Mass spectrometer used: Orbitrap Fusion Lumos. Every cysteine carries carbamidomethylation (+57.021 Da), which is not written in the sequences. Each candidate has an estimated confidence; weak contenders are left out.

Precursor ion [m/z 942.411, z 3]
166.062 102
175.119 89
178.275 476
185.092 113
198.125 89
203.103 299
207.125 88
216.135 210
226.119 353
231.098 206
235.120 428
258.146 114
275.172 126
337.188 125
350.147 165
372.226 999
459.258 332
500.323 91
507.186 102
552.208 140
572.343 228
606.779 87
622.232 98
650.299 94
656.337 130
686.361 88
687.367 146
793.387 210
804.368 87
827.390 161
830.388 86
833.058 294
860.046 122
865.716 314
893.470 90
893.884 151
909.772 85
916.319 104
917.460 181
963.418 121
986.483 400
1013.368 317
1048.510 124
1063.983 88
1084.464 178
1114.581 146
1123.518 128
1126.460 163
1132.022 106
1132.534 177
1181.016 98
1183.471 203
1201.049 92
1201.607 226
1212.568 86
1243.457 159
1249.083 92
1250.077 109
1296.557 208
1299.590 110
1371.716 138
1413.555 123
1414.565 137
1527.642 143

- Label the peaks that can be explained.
  275.172 is y2 +QK, 372.226 is y3 +P, 459.258 is y4 +S, 572.343 is y5 +L, 687.367 is y6 +D, 917.460 is y8 +TE, 1084.464 is y9 +S(+79.97), 1212.568 is y10 +K, 606.779 is y10(2+), 1299.590 is y11 +S, 650.299 is y11(2+), 1181.016 is y21(2+), 865.716 is y23(3+) +PH, 231.098 is b2 +TE, 1243.457 is b11, 622.232 is b11(2+), 1413.555 is b13 +LG, 258.146 is y2-NH3, 986.483 is y9-H3PO4, 1114.581 is y10-H3PO4, 1201.607 is y11-H3PO4, 1371.716 is y13-H3PO4, 686.361 is y13-H3PO4(2+), 893.470 is y17-H3PO4(2+), 1132.022 is y21-H3PO4(2+), 1249.083 is y23-H3PO4(2+), 203.103 is a2, 185.092 is internal SP, 198.125 is internal PQ-CO, 207.125 is internal PH-CO, 216.135 is internal SK, 226.119 is internal PQ, 235.120 is internal PH, 350.147 is internal PHD, 552.208 is internal PHDSD, 1132.534 is y21-H3PO4(2+)+i, 1414.565 is b13+i

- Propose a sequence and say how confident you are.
  TEPHDSDCSVDLGISKS(+79.97)TEDLSPQK (0.85); or TEPHDSDCSVDLGISKST(+79.97)EDLSPQK (0.10)